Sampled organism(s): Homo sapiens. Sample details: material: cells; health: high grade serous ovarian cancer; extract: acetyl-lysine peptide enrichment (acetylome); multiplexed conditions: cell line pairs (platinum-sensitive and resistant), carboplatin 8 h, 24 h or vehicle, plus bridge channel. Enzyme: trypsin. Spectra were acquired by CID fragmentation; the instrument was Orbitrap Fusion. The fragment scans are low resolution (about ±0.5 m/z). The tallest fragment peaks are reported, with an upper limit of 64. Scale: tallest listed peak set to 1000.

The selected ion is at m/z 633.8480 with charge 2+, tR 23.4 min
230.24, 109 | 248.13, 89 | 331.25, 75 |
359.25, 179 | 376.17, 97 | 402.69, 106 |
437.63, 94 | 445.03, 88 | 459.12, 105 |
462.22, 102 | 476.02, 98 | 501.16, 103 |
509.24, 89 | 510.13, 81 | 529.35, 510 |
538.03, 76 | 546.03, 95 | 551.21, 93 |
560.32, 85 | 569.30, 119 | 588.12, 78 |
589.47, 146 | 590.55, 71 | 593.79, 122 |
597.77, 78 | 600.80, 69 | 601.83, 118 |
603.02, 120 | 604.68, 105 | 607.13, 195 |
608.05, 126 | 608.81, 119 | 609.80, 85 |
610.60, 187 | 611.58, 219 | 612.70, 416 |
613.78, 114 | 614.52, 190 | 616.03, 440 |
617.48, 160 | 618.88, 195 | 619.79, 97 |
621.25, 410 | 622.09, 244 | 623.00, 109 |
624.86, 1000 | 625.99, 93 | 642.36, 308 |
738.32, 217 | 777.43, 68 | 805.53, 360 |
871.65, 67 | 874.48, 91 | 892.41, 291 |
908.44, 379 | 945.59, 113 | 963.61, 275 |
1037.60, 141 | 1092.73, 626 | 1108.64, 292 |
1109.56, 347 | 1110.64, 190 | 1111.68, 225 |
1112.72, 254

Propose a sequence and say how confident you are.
{"(+229.16)-EK(+42.01)IYSAER": "99%"}

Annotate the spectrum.
624.86 parent-H2O++; 1092.73 b7; 529.35 b2; 908.44 y7; 805.53 b4; 642.36 b3; 892.41 b5; 963.61 b6; 738.32 y6; 614.52 a3; 359.25 b1; 945.59 b6-H2O; 462.22 y4; 874.48 b5-H2O; 331.25 a1; 777.43 a4

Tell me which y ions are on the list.
y4, y6 and y7.